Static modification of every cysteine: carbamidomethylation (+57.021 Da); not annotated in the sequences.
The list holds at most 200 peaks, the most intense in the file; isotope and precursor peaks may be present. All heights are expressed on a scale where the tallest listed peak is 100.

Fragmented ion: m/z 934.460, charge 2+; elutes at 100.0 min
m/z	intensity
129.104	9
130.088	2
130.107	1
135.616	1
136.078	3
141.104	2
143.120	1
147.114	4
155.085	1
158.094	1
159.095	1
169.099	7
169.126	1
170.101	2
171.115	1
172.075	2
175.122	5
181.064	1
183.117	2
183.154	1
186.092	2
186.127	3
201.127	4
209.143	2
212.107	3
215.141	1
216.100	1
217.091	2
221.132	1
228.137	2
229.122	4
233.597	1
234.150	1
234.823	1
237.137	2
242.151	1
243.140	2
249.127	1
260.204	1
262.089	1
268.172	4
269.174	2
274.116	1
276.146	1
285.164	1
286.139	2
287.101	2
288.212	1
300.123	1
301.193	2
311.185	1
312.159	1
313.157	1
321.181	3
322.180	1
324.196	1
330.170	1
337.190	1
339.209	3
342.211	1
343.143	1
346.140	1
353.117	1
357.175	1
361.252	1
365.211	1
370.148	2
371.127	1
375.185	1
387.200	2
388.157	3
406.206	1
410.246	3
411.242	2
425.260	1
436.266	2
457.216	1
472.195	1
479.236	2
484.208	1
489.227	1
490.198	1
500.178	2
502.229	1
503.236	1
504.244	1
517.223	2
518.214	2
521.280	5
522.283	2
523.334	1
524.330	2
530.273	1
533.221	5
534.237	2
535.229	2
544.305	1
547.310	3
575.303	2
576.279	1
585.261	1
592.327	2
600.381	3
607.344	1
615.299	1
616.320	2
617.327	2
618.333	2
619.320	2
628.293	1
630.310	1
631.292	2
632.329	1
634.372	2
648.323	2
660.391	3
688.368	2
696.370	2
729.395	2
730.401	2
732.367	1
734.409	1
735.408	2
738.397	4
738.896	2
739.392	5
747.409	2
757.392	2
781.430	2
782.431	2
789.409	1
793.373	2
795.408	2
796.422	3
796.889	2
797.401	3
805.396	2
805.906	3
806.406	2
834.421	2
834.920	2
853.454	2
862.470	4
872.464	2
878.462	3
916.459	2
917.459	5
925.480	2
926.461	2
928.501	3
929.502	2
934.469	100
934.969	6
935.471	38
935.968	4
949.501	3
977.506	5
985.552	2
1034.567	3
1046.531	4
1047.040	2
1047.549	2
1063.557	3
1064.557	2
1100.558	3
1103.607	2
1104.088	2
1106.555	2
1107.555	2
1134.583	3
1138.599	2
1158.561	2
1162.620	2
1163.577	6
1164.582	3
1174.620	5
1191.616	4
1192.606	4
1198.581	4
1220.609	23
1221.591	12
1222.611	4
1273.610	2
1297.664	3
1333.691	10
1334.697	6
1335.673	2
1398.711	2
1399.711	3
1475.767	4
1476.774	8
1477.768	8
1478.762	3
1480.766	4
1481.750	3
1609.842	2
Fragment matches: 1220.609 = y11, 1333.691 = y12, 1334.697 = y12 isotope, 1163.577 = y10, 175.122 = y1, 977.506 = y8, 1480.766 = y13, 862.470 = y7, 600.381 = y5, 1164.582 = y10 isotope, 388.157 = b4, 287.101 = b3, 172.075 = b2, 1106.555 = y9, 1107.555 = y9 isotope, 535.229 = b5, 228.137 = internal LGG, 371.127 = b4-NH3, 732.367 = y13-NH3++, 158.094 = y1-NH3
Proposed peptide: NGDTFLGGEDFDQALLR [very strong]
Monoisotopic mass: 1866.8748 Da
Explained intensity: 14%
Precursor neutral mass: 1866.905 Da
Cleavage: one end was not made by the enzyme
Residues the ladder does not order: N1-G2, F11-D12, Q13-L16

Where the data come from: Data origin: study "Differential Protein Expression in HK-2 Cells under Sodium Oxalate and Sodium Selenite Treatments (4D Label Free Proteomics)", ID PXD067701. Sample organism: Homo sapiens. The sample: strain: HK-2; material: cells. The peptides come from proteins digested with trypsin. Fragmentation was carried out by HCD, with Q Exactive as the instrument.